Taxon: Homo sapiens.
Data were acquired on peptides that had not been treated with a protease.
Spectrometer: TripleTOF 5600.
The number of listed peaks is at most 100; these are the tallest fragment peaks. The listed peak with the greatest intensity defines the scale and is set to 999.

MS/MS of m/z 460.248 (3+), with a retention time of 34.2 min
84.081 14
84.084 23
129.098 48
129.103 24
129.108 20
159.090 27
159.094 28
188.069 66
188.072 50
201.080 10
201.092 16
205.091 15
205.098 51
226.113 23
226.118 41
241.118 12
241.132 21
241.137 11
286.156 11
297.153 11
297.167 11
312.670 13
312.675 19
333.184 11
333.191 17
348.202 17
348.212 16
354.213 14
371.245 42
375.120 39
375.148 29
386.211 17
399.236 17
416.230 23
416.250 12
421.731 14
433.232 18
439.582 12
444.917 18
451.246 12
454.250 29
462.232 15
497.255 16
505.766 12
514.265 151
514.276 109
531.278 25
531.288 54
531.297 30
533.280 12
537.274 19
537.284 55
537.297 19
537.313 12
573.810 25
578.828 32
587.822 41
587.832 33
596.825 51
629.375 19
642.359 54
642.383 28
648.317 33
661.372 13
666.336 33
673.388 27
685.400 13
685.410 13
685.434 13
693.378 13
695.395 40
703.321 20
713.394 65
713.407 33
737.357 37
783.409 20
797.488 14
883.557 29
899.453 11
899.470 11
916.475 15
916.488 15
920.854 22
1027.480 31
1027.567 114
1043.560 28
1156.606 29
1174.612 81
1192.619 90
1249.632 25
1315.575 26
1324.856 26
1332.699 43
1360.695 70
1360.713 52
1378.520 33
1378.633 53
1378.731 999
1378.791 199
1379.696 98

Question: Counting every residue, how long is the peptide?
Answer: Its length is 11 residues.

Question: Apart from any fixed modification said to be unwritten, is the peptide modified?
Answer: None to report.

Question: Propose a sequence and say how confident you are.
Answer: REIDKAEGKFW (prob. 0.99)

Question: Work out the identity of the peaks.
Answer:
| m/z | ion |
|---|---|
| 205.098 | y1 +W |
| 537.284 | y4 +GKF |
| 666.336 | y5 +E |
| 737.357 | y6 +A |
| 433.232 | y7^2+ +K |
| 286.156 | b2 +RE |
| 399.236 | b3 +I |
| 514.265 | b4 +D |
| 642.359 | b5 +K |
| 713.394 | b6 +A |
| 899.453 | b8 +EG |
| 1027.567 | b9 +K |
| 514.276 | b9^2+ |
| 1174.612 | b10 +F |
| 587.822 | b10^2+ |
| 648.317 | y5-H2O |
| 312.675 | b5-H2O^2+ |
| 695.395 | b6-H2O |
| 348.202 | b6-H2O^2+ |
| 505.766 | b9-NH3^2+ |
| 1156.606 | b10-H2O |
| 371.245 | a3 |
| 685.400 | a6 |
| 333.191 | internal GKF |
| 84.081 | Imm-K-NH3 |
| 159.090 | Imm-W |

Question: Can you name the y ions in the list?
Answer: y1, y4, y5, y6 and y7.

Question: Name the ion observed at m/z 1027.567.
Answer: m/z 1027.567 corresponds to b9, i.e. the first 9 residues (REIDKAEGK), charge 1+.